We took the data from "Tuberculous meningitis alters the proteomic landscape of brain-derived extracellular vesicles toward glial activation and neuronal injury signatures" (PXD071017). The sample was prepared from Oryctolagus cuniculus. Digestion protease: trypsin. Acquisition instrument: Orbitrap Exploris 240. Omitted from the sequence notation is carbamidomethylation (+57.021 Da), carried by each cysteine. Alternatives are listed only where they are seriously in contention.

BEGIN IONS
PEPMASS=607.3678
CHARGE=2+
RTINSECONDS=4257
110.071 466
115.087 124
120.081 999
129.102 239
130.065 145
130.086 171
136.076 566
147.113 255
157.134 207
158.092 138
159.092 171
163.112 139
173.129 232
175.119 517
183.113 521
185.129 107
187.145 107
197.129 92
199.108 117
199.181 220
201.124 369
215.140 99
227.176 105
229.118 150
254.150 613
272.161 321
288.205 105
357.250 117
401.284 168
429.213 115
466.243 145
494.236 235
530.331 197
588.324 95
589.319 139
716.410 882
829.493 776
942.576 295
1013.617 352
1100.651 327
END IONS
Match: LSALLWELIR (secure, 99%)
Formula: C58H96N14O14
Explained intensity: 60%
Bonds covered: 9 of 9
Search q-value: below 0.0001
From protein: Argininosuccinate lyase (ASL, A0A5F9CMY9)
Location: 299-308
Protein's organism: Oryctolagus cuniculus
Stretches of unproven order: none
Fragment annotation:
m/z 157.134: int. AL-CO
m/z 158.092: y1-NH3
m/z 159.092: immonium W
m/z 173.129: a2
m/z 175.119: y1
m/z 183.113: b2-H2O
m/z 185.129: int. AL
m/z 199.181: int. LL-CO
m/z 201.124: b2
m/z 227.176: int. LL
m/z 254.150: b3-H2O
m/z 272.161: b3
m/z 288.205: y2
m/z 401.284: y3
m/z 429.213: int. LWE
m/z 530.331: y4
m/z 716.410: y5
m/z 829.493: y6
m/z 942.576: y7
m/z 1013.617: y8
m/z 1100.651: y9